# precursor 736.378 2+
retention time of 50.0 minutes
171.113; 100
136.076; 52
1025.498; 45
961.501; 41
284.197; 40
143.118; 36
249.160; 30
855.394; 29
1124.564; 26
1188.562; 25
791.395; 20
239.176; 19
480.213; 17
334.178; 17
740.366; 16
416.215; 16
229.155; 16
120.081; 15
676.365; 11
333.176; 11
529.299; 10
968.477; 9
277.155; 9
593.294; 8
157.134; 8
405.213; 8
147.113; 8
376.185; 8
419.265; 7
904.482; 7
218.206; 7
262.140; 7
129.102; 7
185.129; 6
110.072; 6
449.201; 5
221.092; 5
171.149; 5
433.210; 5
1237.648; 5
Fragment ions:
| m/z | ion |
|---|---|
| 120.08 | immonium F |
| 129.10 | y1-H2O |
| 136.08 | immonium Y |
| 143.12 | a2 |
| 147.11 | y1 |
| 157.13 | internal-AL-CO |
| 171.11 | b2 |
| 185.13 | internal-AL |
| 221.09 | internal-YG |
| 249.16 | internal-LY-CO |
| 262.14 | y2 |
| 277.16 | internal-LY |
| 284.20 | b3 |
| 333.18 | y3 |
| 334.18 | internal-LYG |
| 376.19 | internal-IDF |
| 405.21 | internal-ALYG |
| 416.22 | y4-CH4SO |
| 433.21 | internal-GIDF |
| 449.20 | internal-YGID |
| 480.21 | y4 |
| 529.30 | y5-CH4SO |
| 593.29 | y5 |
| 676.37 | y6-CH4SO |
| 740.37 | y6 |
| 791.40 | y7-CH4SO |
| 855.39 | y7 |
| 904.48 | y8-CH4SO |
| 961.50 | y9-CH4SO |
| 968.48 | y8 |
| 1025.50 | y9 |
| 1124.56 | y10-CH4SO |
| 1188.56 | y10 |
| 1237.65 | y11-CH4SO |
Putative peptide: VALYGIDFLM(+15.99)ADK [high]
PTMs: oxidation on M10; Elemental formula: C68H106N14O20S; Theoretical neutral mass: 1470.7429 Da; Backbone bonds with an ion: 11 of 12; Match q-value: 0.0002; Precursor neutral mass: 1470.741 Da; Residues whose order the peaks leave open: V1-A2

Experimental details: The digest was prepared with trypsin. Run on Q Exactive.